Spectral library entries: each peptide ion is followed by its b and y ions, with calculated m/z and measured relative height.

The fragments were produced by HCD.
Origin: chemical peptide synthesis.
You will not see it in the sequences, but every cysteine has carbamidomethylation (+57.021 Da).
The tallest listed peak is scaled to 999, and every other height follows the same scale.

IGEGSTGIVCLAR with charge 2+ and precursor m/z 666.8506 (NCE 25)
[171.113, 290] b2,
[175.119, 110] y1,
[246.156, 160] y2,
[300.155, 270] b3,
[357.177, 160] b4,
[359.240, 100] y3,
[444.209, 80] b5,
[445.250, 20] y8 2+,
[488.766, 20] y9 2+,
[519.271, 569] y4,
[545.257, 80] b6,
[581.798, 220] y11 2+,
[602.278, 70] b7,
[610.309, 340] y12 2+,
[618.339, 919] y5,
[715.362, 130] b8,
[731.423, 230] y6,
[788.445, 999] y7,
[814.430, 100] b9,
[889.492, 689] y8,
[974.461, 30] b10,
[976.524, 320] y9,
[1033.546, 659] y10,
[1087.545, 30] b11,
[1158.582, 20] b12,
[1162.589, 100] y11,
[1219.610, 320] y12

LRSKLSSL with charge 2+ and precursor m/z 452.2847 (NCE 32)
[132.102, 430] y1,
[219.134, 649] y2,
[243.163, 20] b4 2+,
[270.192, 110] b2,
[299.705, 130] b5 2+,
[306.166, 90] y3,
[343.221, 280] b6 2+,
[357.224, 70] b3,
[386.737, 290] b7 2+,
[395.743, 999] y7 2+,
[485.319, 420] b4,
[598.404, 569] b5,
[634.377, 70] y6,
[685.436, 370] b6,
[772.468, 150] b7,
[790.478, 280] y7

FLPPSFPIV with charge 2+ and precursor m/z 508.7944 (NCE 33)
[118.086, 460] y1,
[231.170, 90] y2,
[261.160, 190] b2,
[328.223, 260] y3,
[475.292, 70] y4,
[542.297, 100] b5,
[659.376, 70] y6,
[689.366, 999] b6,
[756.429, 569] y7,
[786.419, 140] b7

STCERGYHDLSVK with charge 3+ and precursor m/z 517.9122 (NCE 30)
[147.113, 400] y1,
[189.087, 180] b2,
[246.181, 90] y2,
[333.213, 80] y3,
[349.695, 130] y6 2+,
[446.297, 160] y4,
[459.738, 20] y8 2+,
[496.206, 100] b8 2+,
[537.788, 80] y9 2+,
[553.720, 410] b9 2+,
[561.324, 200] y5,
[602.309, 200] y10 2+,
[610.262, 200] b10 2+,
[653.778, 390] b11 2+,
[682.325, 999] y11 2+,
[698.383, 80] y6,
[703.312, 110] b12 2+,
[732.849, 220] y12 2+,
[854.346, 170] b7,
[991.405, 20] b8

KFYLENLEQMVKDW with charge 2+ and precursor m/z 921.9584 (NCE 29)
[205.097, 58] y1,
[276.171, 174] b2,
[320.124, 188] y2,
[439.234, 145] b3,
[448.219, 999] y3,
[519.269, 58] b8 2+,
[547.287, 217] y4,
[552.318, 159] b4,
[583.298, 101] b9 2+,
[648.818, 58] b10 2+,
[678.328, 116] y5,
[681.361, 159] b5,
[698.352, 14] b11 2+,
[762.400, 43] b12 2+,
[795.404, 72] b6,
[806.387, 87] y6,
[819.913, 956] b13 2+,
[908.488, 159] b7,
[935.429, 101] y7,
[1037.530, 159] b8,
[1048.513, 58] y8,
[1162.556, 101] y9,
[1165.589, 232] b9,
[1291.599, 87] y10,
[1296.629, 203] b10,
[1395.698, 217] b11,
[1404.683, 43] y11

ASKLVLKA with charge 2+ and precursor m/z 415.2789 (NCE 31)
[159.076, 160] b2,
[218.150, 999] y2,
[287.171, 170] b3,
[331.234, 460] y3,
[336.244, 330] y6 2+,
[370.755, 70] b7 2+,
[379.760, 819] y7 2+,
[400.255, 529] b4,
[430.302, 350] y4,
[499.324, 599] b5,
[543.386, 679] y5,
[612.408, 350] b6,
[671.481, 240] y6,
[758.513, 200] y7

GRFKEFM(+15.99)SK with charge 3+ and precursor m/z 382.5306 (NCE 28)
[147.113, 110] y1,
[214.130, 280] b2,
[234.145, 220] y2,
[245.150, 60] b4 2+,
[264.628, 30] y4 2+,
[309.672, 320] b5 2+,
[361.198, 999] b3,
[381.180, 150] y3,
[383.206, 240] b6 2+,
[393.197, 20] y6 2+,
[466.731, 20] y7 2+,
[489.293, 350] b4,
[500.239, 50] b8 2+,
[528.249, 250] y4,
[618.336, 130] b5,
[657.291, 160] y5,
[765.404, 40] b6

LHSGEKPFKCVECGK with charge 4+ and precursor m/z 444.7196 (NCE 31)
[147.113, 90] y1,
[204.134, 160] y2,
[251.150, 819] b2,
[326.674, 10] b6 2+,
[338.182, 90] b3,
[364.165, 430] y3,
[375.201, 10] b7 2+,
[375.512, 579] y9 3+,
[376.657, 70] y6 2+,
[395.204, 70] b4,
[395.534, 20] b10 3+,
[418.211, 30] y10 3+,
[440.704, 220] y7 2+,
[448.735, 20] b8 2+,
[461.225, 20] y11 3+,
[480.232, 70] y12 3+,
[493.208, 340] y4,
[509.243, 430] y13 3+,
[512.782, 30] b9 2+,
[514.239, 290] y8 2+,
[524.246, 240] b5,
[543.922, 30] b14 3+,
[554.929, 519] y14 3+,
[562.765, 999] y9 2+,
[592.276, 280] y5,
[592.798, 20] b10 2+,
[626.812, 90] y10 2+,
[652.341, 50] b6,
[691.334, 30] y11 2+,
[719.844, 90] y12 2+,
[752.307, 420] y6,
[763.361, 120] y13 2+,
[880.402, 190] y7,
[1027.470, 90] y8,
[1124.523, 70] y9

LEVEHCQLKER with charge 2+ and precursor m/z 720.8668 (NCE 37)
[175.119, 390] y1,
[243.134, 989] b2,
[304.162, 160] y2,
[342.202, 110] b3,
[417.219, 70] y6 2+,
[432.257, 190] y3,
[471.245, 30] b4,
[485.748, 609] y7 2+,
[545.341, 200] y4,
[550.269, 130] y8 2+,
[599.803, 210] y9 2+,
[608.304, 70] b5,
[664.325, 90] y10 2+,
[673.399, 310] y5,
[768.334, 50] b6,
[833.430, 999] y6,
[896.393, 50] b7,
[970.489, 649] y7,
[1009.477, 40] b8,
[1099.531, 470] y8,
[1198.600, 230] y9,
[1327.642, 50] y10

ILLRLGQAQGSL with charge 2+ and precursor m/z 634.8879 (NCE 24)
[132.102, 290] y1,
[219.134, 410] y2,
[227.175, 559] b2,
[276.155, 470] y3,
[340.259, 70] b3,
[397.766, 70] b7 2+,
[404.214, 320] y4,
[433.285, 100] b8 2+,
[475.251, 290] y5,
[496.361, 400] b4,
[497.314, 470] b9 2+,
[521.804, 160] y10 2+,
[525.825, 629] b10 2+,
[569.341, 769] b11 2+,
[578.346, 100] y11 2+,
[603.310, 90] y6,
[609.445, 310] b5,
[660.331, 110] y7,
[666.466, 220] b6,
[773.415, 170] y8,
[794.525, 649] b7,
[865.562, 699] b8,
[929.516, 240] y9,
[993.620, 999] b9,
[1042.600, 609] y10,
[1050.642, 360] b10,
[1137.674, 110] b11,
[1155.684, 80] y11